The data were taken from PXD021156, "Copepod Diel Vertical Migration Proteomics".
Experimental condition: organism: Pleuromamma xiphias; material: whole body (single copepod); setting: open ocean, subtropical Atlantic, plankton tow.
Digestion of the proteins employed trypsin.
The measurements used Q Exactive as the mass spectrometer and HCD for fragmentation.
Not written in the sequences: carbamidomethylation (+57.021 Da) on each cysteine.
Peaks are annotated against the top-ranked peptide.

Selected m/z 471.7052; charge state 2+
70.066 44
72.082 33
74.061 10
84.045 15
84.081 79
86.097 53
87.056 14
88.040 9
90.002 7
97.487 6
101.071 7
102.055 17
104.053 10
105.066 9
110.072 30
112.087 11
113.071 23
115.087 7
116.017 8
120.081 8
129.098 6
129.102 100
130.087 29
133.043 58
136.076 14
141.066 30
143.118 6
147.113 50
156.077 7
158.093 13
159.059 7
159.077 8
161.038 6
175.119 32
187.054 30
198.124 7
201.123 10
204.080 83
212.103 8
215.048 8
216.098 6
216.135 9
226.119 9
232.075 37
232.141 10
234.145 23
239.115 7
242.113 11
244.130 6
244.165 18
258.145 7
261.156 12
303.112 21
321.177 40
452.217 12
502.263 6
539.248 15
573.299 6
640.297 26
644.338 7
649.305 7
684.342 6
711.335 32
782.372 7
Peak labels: y(1)-H2O = 129.102; a(2) = 204.080; immonium K-NH3 = 84.081; a(1) = 133.043; y(1) = 147.113; y(3) = 321.177; b(2) = 232.075; y(7) = 711.335; y(1)-NH3 = 130.087; y(6) = 640.297; y(2) = 234.145; b(3) = 303.112; y(5) = 539.248; immonium M = 104.053; immonium T = 74.061; y(2)-H2O = 216.135; internal-AAT-H2O = 226.119; y(8) = 782.372; internal-AAT = 244.130
What it could be: {"CAATAM[+15.9949]SSK": 0.99}
PTMs: oxidation on M6
Formula: C35H63N11O15S2
Calculated mass: 941.3947 Da
Explained intensity: 51%
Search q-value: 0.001